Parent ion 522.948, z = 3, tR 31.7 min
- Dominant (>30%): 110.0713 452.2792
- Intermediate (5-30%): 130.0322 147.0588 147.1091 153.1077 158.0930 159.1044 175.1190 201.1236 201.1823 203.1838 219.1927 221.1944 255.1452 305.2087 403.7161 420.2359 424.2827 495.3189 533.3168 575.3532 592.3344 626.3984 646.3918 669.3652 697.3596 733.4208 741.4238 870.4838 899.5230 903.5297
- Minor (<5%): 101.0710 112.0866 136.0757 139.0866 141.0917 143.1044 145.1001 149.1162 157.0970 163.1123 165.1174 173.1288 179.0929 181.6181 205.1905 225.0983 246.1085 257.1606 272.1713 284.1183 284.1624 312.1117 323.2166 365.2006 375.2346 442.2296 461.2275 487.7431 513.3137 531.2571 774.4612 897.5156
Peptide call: [iTRAQ8plex]-FAC[Propionamide]HSASLTVR, medium, 75%
Measured neutral mass: 1565.822 Da
Peak labels: 110.07 imm(H) | 112.09 imm(R-17) | 158.09 y1-17 | 173.13 int(SL-28) | 175.12 y1 | 201.12 int(SL) | 225.10 int(HS) | 246.11 int(SAS) | 257.16 y2-17 | 284.12 int(C[Propionamide]H-28) | 312.11 int(C[Propionamide]H) | 375.23 y3 | 424.28 a1 | 452.28 b1 | 461.23 b5(2+) | 487.74 b6-18(2+) | 495.32 a2 | 531.26 b7-18(2+) | 575.35 y5 | 646.39 y6 | 669.37 a3 | 697.36 b3 | 733.42 y7 | 870.48 y8

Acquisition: The material is from Capra hircus. Sample conditions: strain: Anhui white goat; material: ovary; itraq mix: prepubertal and pubertal ovaries. Proteins were proteolysed with trypsin. Acquired on Q Exactive HF.